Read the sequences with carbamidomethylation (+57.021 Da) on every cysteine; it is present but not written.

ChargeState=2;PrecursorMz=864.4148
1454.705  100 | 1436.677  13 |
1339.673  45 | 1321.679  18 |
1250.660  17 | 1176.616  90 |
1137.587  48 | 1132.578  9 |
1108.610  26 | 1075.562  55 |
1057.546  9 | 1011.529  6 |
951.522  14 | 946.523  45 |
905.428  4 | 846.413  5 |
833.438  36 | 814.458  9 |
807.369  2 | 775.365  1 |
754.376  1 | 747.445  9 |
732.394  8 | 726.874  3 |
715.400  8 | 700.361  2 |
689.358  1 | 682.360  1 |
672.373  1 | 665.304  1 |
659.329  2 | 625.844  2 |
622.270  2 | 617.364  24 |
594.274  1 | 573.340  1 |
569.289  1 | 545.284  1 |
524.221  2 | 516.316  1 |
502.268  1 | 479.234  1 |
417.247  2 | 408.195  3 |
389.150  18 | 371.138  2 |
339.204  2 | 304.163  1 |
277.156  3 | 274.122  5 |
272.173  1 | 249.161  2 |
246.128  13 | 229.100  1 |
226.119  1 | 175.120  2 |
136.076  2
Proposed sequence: CLDYTELTDTVIER
Est. probability: 0.99
Could also be: n/a
Chemical formula: C73H118N18O28S | Monoisotopic mass: 1726.8084 Da | Precursor error: +3.9 ppm | Matched intensity: 68% | Protein match: Apical membrane antigen 1 (AMA1, B6KAM0) | Observed mass: 1726.815 Da | Residues whose order the peaks leave open: C1-L2
Fragment ions:
1454.705  100 y12 | 1436.677  13 ? |
1339.673  45 y11 | 1321.679  18 y11-H2O |
1250.660  17 ? | 1176.616  90 y10 |
1137.587  48 ? | 1132.578  9 ? |
1108.610  26 ? | 1075.562  55 y9 |
1057.546  9 ? | 1011.529  6 ? |
951.522  14 ? | 946.523  45 y8 |
905.428  4 ? | 846.413  5 ? |
833.438  36 y7 | 814.458  9 ? |
807.369  2 ? | 775.365  1 ? |
754.376  1 ? | 747.445  9 ? |
732.394  8 y6 | 726.874  3 ? |
715.400  8 ? | 700.361  2 ? |
689.358  1 ? | 682.360  1 ? |
672.373  1 ? | 665.304  1 ? |
659.329  2 ? | 625.844  2 ? |
622.270  2 ? | 617.364  24 y5 |
594.274  1 ? | 573.340  1 ? |
569.289  1 ? | 545.284  1 ? |
524.221  2 ? | 516.316  1 y4 |
502.268  1 ? | 479.234  1 ? |
417.247  2 y3 | 408.195  3 ? |
389.150  18 b3 | 371.138  2 b3-H2O |
339.204  2 ? | 304.163  1 y2 |
277.156  3 ? | 274.122  5 b2 |
272.173  1 ? | 249.161  2 ? |
246.128  13 a2 | 229.100  1 ? |
226.119  1 ? | 175.120  2 y1 |
136.076  2 imm(Y)

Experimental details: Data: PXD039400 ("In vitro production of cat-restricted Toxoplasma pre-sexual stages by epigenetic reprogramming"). Organisms in this study: Homo sapiens and Toxoplasma gondii RH. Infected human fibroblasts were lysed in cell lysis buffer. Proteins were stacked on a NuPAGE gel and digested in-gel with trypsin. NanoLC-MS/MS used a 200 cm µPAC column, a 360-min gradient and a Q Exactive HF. Enzyme used for proteolysis: trypsin. The experiment used Q Exactive HF as its mass spectrometer.